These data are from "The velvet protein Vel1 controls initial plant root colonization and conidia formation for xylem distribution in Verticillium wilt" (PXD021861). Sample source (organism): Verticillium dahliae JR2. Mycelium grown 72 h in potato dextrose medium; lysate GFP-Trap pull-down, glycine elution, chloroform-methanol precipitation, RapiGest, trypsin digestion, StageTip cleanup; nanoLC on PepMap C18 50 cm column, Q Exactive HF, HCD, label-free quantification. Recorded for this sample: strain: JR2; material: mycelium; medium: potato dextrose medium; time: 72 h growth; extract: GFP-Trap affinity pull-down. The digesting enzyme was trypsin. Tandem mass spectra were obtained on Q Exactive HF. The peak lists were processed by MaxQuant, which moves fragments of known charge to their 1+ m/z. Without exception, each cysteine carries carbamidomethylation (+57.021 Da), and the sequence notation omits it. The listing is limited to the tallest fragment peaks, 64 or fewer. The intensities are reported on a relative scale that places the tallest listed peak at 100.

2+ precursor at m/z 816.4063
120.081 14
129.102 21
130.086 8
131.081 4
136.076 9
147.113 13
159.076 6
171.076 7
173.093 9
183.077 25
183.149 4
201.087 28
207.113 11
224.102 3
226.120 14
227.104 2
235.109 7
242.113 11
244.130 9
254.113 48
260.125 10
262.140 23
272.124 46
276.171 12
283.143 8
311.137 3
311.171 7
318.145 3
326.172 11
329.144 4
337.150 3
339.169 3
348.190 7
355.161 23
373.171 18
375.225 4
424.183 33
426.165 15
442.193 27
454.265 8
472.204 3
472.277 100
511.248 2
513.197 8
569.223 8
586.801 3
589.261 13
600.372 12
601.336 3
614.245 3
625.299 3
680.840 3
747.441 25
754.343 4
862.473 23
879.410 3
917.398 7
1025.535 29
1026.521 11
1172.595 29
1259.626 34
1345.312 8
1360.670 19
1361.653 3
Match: (ac)-ASATSFYDFKPLDK [0.90]
Modified residues: acetylation on the N-terminus | Bonds covered: 12 of 13 | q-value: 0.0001 | Measured neutral mass: 1630.798 Da
Peak assignments:
imm(F)	120.081
y1-H2O	129.102
y1-NH3	130.086
SA-CO internal	131.081
imm(Y)	136.076
y1	147.113
SA internal	159.076
a2	173.093
b2-H2O	183.077
b2	201.087
SF-CO internal	207.113
SF internal	235.109
SAT-H2O internal	242.113
a3	244.130
b3-H2O	254.113
SAT internal	260.125
y2	262.140
b3	272.124
FK internal	276.171
FY-CO internal	283.143
FY internal	311.137
PLD internal	326.172
b4-H2O	355.161
b4	373.171
y3	375.225
FYD internal	426.165
b5-H2O	442.193
y4-H2O	454.265
y4	472.277
SFYD internal	513.197
y9 2+	586.801
b6-H2O	589.261
y5	600.372
y11 2+	680.840
y6	747.441
y7	862.473
y8	1025.535
y9	1172.595
y10	1259.626
y11	1360.670